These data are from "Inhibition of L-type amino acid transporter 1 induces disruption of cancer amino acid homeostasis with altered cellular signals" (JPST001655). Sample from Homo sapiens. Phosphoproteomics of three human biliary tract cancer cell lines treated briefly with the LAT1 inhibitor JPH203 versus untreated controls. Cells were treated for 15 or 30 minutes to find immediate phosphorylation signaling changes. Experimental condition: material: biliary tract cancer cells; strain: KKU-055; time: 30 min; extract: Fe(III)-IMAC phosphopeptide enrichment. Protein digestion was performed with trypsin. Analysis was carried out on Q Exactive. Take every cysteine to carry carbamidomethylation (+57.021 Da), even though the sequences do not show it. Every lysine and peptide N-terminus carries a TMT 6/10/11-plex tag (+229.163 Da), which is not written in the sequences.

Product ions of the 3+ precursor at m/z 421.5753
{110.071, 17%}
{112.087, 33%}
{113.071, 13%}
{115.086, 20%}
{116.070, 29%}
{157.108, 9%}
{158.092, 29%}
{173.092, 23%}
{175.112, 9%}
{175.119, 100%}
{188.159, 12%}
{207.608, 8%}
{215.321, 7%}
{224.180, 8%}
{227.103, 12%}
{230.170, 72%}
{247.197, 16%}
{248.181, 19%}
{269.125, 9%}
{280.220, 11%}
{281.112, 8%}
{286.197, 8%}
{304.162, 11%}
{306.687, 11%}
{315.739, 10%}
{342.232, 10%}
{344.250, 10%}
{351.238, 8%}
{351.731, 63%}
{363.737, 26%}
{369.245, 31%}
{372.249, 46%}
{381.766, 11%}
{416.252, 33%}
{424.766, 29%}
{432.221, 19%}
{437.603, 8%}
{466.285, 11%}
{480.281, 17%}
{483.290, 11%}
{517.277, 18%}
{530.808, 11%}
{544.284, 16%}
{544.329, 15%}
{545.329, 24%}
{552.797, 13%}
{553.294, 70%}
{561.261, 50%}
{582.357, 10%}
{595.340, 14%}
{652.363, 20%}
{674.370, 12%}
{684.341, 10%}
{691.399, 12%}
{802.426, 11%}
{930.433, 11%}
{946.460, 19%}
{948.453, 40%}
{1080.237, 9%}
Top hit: KDEAGER (95%)
PTMs: only the fixed ones
Precursor mass error: +0.7 ppm
Matched intensity: 36%
Backbone bonds with an ion: 4 of 6
From protein: Polyamine-modulated factor 1-binding protein 1 (PMFBP1, Q8TBY8)
Protein positions: 2-8
Protein's organism: Homo sapiens
Precursor neutral mass: 1261.704 Da
Explained peaks:
Imm-R-NH3: 112.09
y(1)-H2O: 157.11
y(1)-NH3: 158.09
y(1): 175.12
y(4)-H2O++: 207.61
tag ion: 230.17
y(2): 304.16
b(2)++: 351.73
b(3)++: 416.25
y(4): 432.22
b(5)++: 480.28
y(5): 561.26